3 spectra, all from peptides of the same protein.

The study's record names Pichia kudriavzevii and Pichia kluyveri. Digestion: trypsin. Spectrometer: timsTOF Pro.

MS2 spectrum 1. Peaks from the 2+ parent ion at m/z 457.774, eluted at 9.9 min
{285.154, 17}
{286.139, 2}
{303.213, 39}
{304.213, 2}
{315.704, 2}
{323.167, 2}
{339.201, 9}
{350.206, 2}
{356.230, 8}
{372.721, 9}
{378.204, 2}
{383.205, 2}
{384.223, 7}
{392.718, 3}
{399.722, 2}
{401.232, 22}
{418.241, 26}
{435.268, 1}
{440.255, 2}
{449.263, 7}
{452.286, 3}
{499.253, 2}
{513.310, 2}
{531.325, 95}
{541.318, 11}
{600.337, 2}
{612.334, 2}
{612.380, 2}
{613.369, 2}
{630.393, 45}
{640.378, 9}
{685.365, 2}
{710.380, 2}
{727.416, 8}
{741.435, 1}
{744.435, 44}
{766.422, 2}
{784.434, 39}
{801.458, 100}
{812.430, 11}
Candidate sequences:
- LGNVIDKR [0.99]
Identified fragments:
285.15 → b3
303.21 → y2
356.23 → a4
372.72 → y6²⁺
384.22 → b4
392.72 → y7-NH3²⁺
401.23 → y7²⁺
418.24 → y3
449.26 → precursor-NH3²⁺
513.31 → y4-H2O
531.33 → y4
612.33 → b6
612.38 → y5-H2O
613.37 → y5-NH3
630.39 → y5
727.42 → y6-NH3
744.44 → y6
784.43 → y7-NH3
801.46 → y7

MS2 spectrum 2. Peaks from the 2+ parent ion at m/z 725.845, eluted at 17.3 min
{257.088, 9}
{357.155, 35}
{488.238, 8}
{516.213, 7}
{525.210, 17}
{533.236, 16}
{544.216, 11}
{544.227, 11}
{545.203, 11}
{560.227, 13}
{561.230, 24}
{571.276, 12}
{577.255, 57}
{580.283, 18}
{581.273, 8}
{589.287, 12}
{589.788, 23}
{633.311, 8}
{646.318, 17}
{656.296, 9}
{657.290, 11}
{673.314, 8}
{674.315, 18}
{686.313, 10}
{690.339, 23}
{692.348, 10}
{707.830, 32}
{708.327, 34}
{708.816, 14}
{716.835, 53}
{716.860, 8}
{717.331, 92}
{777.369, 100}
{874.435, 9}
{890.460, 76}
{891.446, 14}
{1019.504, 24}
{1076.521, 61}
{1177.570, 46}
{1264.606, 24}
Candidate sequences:
- WSTGELSINNSDK [0.99]
Identified fragments:
357.16 → b3-H2O
533.24 → a5
560.23 → y5-NH3
561.23 → b5
577.26 → y5
580.28 → y11-H2O²⁺
589.29 → y11²⁺
646.32 → a6
656.30 → b6-H2O
673.31 → y6-NH3
674.32 → b6
690.34 → y6
716.84 → precursor-H2O²⁺
717.33 → precursor-NH3²⁺
777.37 → y7
874.44 → b8
890.46 → y8
1019.50 → y9
1076.52 → y10
1177.57 → y11
1264.61 → y12

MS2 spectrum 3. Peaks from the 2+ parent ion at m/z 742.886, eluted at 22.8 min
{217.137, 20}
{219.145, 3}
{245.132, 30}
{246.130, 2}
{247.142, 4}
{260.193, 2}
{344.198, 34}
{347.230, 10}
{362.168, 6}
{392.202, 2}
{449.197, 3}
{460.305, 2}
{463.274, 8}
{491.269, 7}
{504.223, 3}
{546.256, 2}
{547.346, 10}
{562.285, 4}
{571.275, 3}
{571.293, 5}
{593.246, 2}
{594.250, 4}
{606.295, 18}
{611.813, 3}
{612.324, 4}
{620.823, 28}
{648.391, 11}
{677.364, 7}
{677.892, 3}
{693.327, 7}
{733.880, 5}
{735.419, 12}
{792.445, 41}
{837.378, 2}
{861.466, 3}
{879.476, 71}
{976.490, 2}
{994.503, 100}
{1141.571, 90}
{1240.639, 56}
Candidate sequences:
- MIVFDSGSTSLSLK [0.99]
Identified fragments:
217.14 → a2
245.13 → b2
247.14 → int(VF)
260.19 → y2
344.20 → b3
347.23 → y3
362.17 → int(VFD)
460.31 → y4
463.27 → a4
491.27 → b4
547.35 → y5
562.29 → y11-H2O²⁺
571.29 → y11²⁺
606.30 → b5
611.81 → y12-H2O²⁺
620.82 → y12²⁺
648.39 → y6
677.36 → y13²⁺
693.33 → b6
733.88 → precursor-H2O²⁺
735.42 → y7
792.45 → y8
837.38 → b8
861.47 → y9-H2O
879.48 → y9
976.49 → y10-H2O
994.50 → y10
1141.57 → y11
1240.64 → y12

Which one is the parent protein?
Peptidase A1 domain-containing protein (DAPK24_035400, A0AAV5R6P0, Pichia kluyveri).

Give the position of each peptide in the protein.
WSTGELSINNSDK (153-165), LGNVIDKR (210-217), MIVFDSGSTSLSLK (286-299).

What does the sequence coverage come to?
35 of 406 residues (9%).